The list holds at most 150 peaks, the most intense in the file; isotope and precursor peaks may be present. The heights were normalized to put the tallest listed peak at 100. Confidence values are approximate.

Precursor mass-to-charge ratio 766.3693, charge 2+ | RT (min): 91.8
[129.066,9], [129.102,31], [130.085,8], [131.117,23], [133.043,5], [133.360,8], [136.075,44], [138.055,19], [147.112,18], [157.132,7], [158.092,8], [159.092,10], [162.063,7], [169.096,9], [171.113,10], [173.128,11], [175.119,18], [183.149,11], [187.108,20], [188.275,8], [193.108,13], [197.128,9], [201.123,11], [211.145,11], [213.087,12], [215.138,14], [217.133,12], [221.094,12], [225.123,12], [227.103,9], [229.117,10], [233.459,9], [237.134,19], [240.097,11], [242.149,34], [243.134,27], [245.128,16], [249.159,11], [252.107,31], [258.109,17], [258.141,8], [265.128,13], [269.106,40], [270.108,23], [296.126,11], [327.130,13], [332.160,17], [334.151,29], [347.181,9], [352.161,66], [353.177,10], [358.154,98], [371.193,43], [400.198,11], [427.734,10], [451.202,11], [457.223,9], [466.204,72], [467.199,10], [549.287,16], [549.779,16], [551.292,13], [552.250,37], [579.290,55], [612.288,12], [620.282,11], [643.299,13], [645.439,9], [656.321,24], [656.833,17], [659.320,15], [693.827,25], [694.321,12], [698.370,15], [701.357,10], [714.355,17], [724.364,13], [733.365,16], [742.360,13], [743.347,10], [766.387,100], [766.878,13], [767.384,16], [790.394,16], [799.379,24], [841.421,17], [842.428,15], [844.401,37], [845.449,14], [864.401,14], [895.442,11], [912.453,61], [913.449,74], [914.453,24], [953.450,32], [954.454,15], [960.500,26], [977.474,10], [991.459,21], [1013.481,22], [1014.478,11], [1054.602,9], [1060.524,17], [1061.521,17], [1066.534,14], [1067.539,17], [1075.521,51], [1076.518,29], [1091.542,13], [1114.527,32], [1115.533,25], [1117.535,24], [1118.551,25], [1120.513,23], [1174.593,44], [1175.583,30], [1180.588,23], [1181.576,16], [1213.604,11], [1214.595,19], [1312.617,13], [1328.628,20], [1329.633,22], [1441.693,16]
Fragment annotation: 221.09 (y2 +MA); 358.15 (y3 +H); 457.22 (y4 +V); 620.28 (y5 +Y); 733.37 (y6 +L); 790.39 (y7 +G); 953.45 (y8 +Y); 1066.53 (y9 +I); 1180.59 (y10 +N); 659.32 (y11(2+) +H); 352.16 (b3 +DVH); 466.20 (b4 +N); 579.29 (b5 +I); 742.36 (b6 +Y); 799.38 (b7 +G); 400.20 (b7(2+)); 912.45 (b8 +L); 1075.52 (b9 +Y); 1174.59 (b10 +V); 656.32 (b11(2+) +H); 334.15 (b3-H2O); 895.44 (b8-NH3); 187.11 (a2); 551.29 (a5); 714.36 (a6); 136.08 (Y immonium); 954.45 (y8 13C); 1067.54 (y9 13C); 1076.52 (b9 13C)
Plausible peptides:
1. DVHNIYGLYVHMA - 0.99
Chemical formula: C70H102N18O19S
Monoisotopic mass: 1530.7289 Da
Intensity explained: 34%
Bonds covered: 10 of 12
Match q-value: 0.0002
Observed mass: 1530.724 Da
Residues the ladder does not order: D1-V2, M12-A13

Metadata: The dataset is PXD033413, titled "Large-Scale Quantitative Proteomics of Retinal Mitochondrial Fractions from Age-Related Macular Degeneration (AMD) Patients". Species: Homo sapiens. Experimental condition: material: retinal pigment epithelium, organelle-enriched fraction; clinical group: early AMD (Minnesota Grading System stage 2). Peptides were produced with trypsin as the protease. Mass spectrometer: Orbitrap Fusion Lumos.